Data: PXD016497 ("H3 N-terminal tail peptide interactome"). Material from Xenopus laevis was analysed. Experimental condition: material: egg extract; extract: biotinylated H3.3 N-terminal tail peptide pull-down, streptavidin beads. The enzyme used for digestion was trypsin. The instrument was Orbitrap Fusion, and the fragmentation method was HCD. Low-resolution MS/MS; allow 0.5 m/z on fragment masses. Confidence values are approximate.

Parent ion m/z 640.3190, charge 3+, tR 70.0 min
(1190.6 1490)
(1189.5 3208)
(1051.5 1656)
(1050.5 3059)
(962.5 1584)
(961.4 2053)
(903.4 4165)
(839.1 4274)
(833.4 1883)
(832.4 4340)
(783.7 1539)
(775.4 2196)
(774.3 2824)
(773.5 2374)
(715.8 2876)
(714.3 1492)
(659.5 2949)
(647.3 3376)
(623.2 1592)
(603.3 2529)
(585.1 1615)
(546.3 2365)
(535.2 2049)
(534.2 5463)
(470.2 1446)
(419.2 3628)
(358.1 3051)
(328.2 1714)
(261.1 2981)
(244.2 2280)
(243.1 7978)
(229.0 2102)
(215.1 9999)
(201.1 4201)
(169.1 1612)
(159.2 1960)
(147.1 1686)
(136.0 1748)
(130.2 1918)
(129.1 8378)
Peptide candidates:
1) LEMDLKDLEGQIDSANK | 0.99
Modifications: none; Chemical formula: C80H135N21O31S; Error: -0.1 ppm; Matched intensity: 66%; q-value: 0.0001; Taxon: Xenopus laevis; Measured neutral mass: 1917.935 Da
Identified fragments:
(1190.6 1490) y11 13C
(1189.5 3208) y11
(1051.5 1656) ?
(1050.5 3059) ?
(962.5 1584) y9 13C
(961.4 2053) y9
(903.4 4165) y16++
(839.1 4274) y15++
(833.4 1883) y8 13C
(832.4 4340) y8
(783.7 1539) ?
(775.4 2196) y7
(774.3 2824) ?
(773.5 2374) y14++
(715.8 2876) y13++
(714.3 1492) ?
(659.5 2949) y12++
(647.3 3376) y6
(623.2 1592) ?
(603.3 2529) ?
(585.1 1615) ?
(546.3 2365) ?
(535.2 2049) y5 13C
(534.2 5463) y5
(470.2 1446) ?
(419.2 3628) y4
(358.1 3051) ?
(328.2 1714) ?
(261.1 2981) y2
(244.2 2280) ?
(243.1 7978) b2
(229.0 2102) ?
(215.1 9999) a2
(201.1 4201) ?
(169.1 1612) ?
(159.2 1960) ?
(147.1 1686) y1
(136.0 1748) ?
(130.2 1918) ?
(129.1 8378) y1-H2O